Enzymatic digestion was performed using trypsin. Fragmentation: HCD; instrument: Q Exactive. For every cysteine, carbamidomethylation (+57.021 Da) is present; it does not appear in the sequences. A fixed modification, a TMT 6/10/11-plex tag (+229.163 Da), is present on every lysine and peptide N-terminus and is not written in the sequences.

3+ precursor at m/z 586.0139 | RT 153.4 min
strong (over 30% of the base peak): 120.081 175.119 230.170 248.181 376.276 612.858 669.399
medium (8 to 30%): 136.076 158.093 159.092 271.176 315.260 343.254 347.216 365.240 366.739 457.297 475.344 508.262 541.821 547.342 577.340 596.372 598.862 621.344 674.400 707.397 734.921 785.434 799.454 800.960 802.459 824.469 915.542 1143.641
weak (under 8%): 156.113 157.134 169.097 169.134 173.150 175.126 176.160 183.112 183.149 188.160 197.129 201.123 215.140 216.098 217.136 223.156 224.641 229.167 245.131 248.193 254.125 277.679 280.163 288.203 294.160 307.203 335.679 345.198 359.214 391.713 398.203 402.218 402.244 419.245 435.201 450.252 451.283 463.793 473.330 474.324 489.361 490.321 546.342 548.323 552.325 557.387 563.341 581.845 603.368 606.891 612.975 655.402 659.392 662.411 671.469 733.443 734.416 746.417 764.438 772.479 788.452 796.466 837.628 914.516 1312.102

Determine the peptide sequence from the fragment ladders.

The precursor m/z of 586.0139 at charge 3+ translates to a neutral mass of 1755.020 Da.

Starting from water plus a proton (19.018), the y series reads from the C-terminus:
y1 175.119: +156.101 = R
y2 288.203: +113.084 = L/I
y3 419.245: +131.042 = M
y5 603.368: +184.123 = tentatively A + L/I, order unknown
y6 674.400: +71.032 = A
y7 802.459: +128.059 = Q
y8 915.542: +113.083 = L/I
y10 1143.641: +228.099 = tentatively D + L/I, or E + V, or M + P, or N + N, order unknown
Final y -> MH+: 612.39 = a stretch of undetermined residues

Take a proton (1.007) as the start and read the b series from the N-terminus:
b1 343.254: +342.247 = L/I with the terminal +229.16
b2 457.297: +114.043 = N

Given the precursor mass, the b ion at 457.297 and the y ion at 1143.641 break bonds that are 156.10 apart: R

Partial sequence: LNR[228.099 Da]LQA[184.123 Da]MLR. Any L could be I.

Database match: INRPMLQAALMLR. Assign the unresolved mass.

- PM: calculated 228.093, observed 228.099
- AL: calculated 184.121, observed 184.123
Peptide mass: 1755.021 Da (calculated).

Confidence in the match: near certain
Labelled peaks:
y1-17	158.09
y1	175.12
cleaved tag	230.17
y2-17	271.18
y2	288.20
b3^2	307.20
a1	315.26
b1	343.25
b4-17^2	347.22
y3-17	402.22
y3	419.25
b2	457.30
b7^2	541.82
b8^2	577.34
b3-17	596.37
y5	603.37
b9^2	612.86
b10^2	669.40
y6	674.40
y12^2	707.40
b11^2	734.92
y7-17	785.43
y7	802.46
b5-17	824.47
y8	915.54
y10	1143.64